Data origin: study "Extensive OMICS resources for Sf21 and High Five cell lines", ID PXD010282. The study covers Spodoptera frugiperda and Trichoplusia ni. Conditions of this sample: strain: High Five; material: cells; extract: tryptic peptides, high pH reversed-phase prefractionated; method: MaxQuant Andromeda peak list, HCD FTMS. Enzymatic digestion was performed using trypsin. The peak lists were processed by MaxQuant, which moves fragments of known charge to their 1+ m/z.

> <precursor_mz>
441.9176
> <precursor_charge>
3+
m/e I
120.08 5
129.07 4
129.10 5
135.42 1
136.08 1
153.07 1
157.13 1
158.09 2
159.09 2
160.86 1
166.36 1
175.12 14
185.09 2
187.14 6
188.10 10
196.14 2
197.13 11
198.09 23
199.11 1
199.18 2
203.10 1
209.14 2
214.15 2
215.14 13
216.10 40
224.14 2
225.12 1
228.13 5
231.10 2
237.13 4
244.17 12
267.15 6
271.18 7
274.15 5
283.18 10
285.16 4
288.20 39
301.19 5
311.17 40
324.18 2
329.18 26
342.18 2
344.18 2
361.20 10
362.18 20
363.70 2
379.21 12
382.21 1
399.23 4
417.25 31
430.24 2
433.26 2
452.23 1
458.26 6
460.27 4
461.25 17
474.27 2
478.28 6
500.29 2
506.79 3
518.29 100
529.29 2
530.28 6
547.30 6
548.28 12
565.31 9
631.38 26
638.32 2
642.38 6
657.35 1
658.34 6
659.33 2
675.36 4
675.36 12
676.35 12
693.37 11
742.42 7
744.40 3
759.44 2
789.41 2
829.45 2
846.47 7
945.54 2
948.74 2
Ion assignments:
y1 +R 175.12
y2 +L 288.20
y3 +E 417.25
y4 +T 518.29
y5 +I 631.38
y7 +SQ 846.47
y8 +V 945.54
b3 +QIH 379.21
b4 +V 478.28
b5 +S 565.31
b6 +Q 693.37
y1-NH3 158.09
y2-NH3 271.18
y3-H2O 399.23
y6-NH3 742.42
b2-H2O 224.14
b2-NH3 225.12
b3-H2O 361.20
b3-NH3 362.18
b4-H2O 460.27
b4-NH3 461.25
b5-H2O 547.30
b5-NH3 548.28
b5-H2O 2+ 274.15
b6-H2O 675.36
a2 214.15
internal IT-CO 187.14
internal SQ-CO 188.10
internal IT-H2O 197.13
internal SQ-H2O 198.09
internal TE-CO 203.10
internal HV-CO 209.14
internal IT 215.14
internal SQ 216.10
internal TE 231.10
internal HV 237.13
internal SQI-H2O 311.17
internal SQI 329.18
internal ITE 344.18
internal HVSQ 452.23
Shortlist:
1. QIHVSQITELR (confidence 99%)
PTMs: none | Chemical formula: C57H98N18O18 | Precursor error: +0.2 ppm | Share of listed intensity explained: 78% | Bonds covered: 8 of 10 | From protein: Inositol-1-monophosphatase (LOC113492218, A0A7E5VAT8) | Protein positions: 144-154 | Neutral mass: 1322.731 Da